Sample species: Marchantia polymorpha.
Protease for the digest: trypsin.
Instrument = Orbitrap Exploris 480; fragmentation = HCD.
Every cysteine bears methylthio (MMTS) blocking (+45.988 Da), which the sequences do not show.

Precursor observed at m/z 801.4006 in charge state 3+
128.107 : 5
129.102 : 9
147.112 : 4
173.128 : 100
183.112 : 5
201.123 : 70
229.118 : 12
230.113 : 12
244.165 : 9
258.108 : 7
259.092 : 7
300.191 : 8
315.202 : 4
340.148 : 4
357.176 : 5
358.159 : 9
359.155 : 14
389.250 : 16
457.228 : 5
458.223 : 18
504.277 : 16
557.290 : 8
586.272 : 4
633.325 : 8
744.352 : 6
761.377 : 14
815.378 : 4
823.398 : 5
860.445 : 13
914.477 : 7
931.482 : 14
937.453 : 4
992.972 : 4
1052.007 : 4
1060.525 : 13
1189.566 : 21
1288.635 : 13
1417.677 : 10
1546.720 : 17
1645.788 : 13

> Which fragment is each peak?
m/z 147.112: y1
m/z 389.250: y4
m/z 504.277: y5
m/z 633.325: y6
m/z 761.377: y7
m/z 860.445: y8
m/z 931.482: y9
m/z 1060.525: y10
m/z 1189.566: y11
m/z 1288.635: y12
m/z 1417.677: y13
m/z 1546.720: y14
m/z 1645.788: y15
m/z 823.398: y15++
m/z 937.453: y17++
m/z 1052.007: y19++
m/z 201.123: b2
m/z 300.191: b3
m/z 129.102: y1-H2O
m/z 315.202: y3-NH3
m/z 744.352: y7-NH3
m/z 992.972: y18-NH3++
m/z 183.112: b2-H2O
m/z 173.128: a2
m/z 229.118: internal EV
m/z 230.113: internal TQ
m/z 258.108: internal QE
m/z 259.092: internal EE
m/z 340.148: internal VEE-H2O
m/z 357.176: internal QEV
m/z 358.159: internal VEE
m/z 359.155: internal TQE
m/z 457.228: internal EVVE
m/z 458.223: internal VTQE

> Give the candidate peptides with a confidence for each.
TVVTQEVVEEVEEAVQEN[Deamidated]GGKK - very high, 99%

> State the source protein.
Nucleolar protein 56 (AXG93_2415s1090, A0A176VUP9), residues 561 to 582.

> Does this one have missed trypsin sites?
missed=1; after K21.

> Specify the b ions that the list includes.
b2 and b3.

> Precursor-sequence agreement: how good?
The calculated m/z comes out at 801.4026, for an error of -2.5 ppm.